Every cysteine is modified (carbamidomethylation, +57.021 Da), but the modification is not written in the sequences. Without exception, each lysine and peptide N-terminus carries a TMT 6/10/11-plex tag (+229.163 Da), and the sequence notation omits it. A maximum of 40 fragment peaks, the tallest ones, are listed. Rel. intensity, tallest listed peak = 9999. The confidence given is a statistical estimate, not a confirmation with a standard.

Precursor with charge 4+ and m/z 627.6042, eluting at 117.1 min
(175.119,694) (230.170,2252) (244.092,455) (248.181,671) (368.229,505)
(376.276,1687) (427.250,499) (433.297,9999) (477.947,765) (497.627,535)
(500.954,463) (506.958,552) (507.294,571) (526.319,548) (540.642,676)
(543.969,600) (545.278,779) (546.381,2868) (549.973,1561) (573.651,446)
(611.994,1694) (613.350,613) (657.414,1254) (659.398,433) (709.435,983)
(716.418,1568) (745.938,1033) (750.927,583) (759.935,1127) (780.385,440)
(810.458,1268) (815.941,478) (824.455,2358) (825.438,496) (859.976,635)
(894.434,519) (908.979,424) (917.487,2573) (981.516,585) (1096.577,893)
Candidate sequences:
#1 RKPLFCGNSEADQLGK	very high, 99%
PTMs: only the fixed ones
Chemical formula: C101[13C]12H186N27[15N]3O31S
Calculated mass: 2506.3935 Da
Precursor mass error: -2.3 ppm
Share of listed intensity explained: 74%
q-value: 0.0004
Species: Homo sapiens
Observed mass: 2506.388 Da
Order not fixed by the main ion series: R1-G7
Assignments:
(175.119,694)[n/a] (230.170,2252)[tag ion] (244.092,455)[internal DQ] (248.181,671)[n/a] (368.229,505)[n/a]
(376.276,1687)[y1] (427.250,499)[n/a] (433.297,9999)[y2] (477.947,765)[b8(3+)] (497.627,535)[n/a]
(500.954,463)[n/a] (506.958,552)[b9(3+)] (507.294,571)[b9(3+) iso1] (526.319,548)[n/a] (540.642,676)[n/a]
(543.969,600)[n/a] (545.278,779)[n/a] (546.381,2868)[y3] (549.973,1561)[b10(3+)] (573.651,446)[b11(3+)]
(611.994,1694)[b12(3+)] (613.350,613)[n/a] (657.414,1254)[y4-NH3] (659.398,433)[b7(2+)] (709.435,983)[n/a]
(716.418,1568)[b8(2+)] (745.938,1033)[n/a] (750.927,583)[b9-H2O(2+)] (759.935,1127)[b9(2+)] (780.385,440)[n/a]
(810.458,1268)[n/a] (815.941,478)[b10-NH3(2+)] (824.455,2358)[b10(2+)] (825.438,496)[n/a] (859.976,635)[b11(2+)]
(894.434,519)[n/a] (908.979,424)[b12-NH3(2+)] (917.487,2573)[b12(2+)] (981.516,585)[b13(2+)] (1096.577,893)[n/a]

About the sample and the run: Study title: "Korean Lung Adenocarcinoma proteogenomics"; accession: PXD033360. Taxonomy: Homo sapiens. Sample conditions: material: lung tissue; clinical group: never-smoker lung adenocarcinoma without EGFR or ALK alteration; extract: tryptic peptides, high-pH reversed-phase fraction, global proteome; fraction: 18. The protease here was trypsin. Instrument and fragmentation method: Q Exactive, HCD.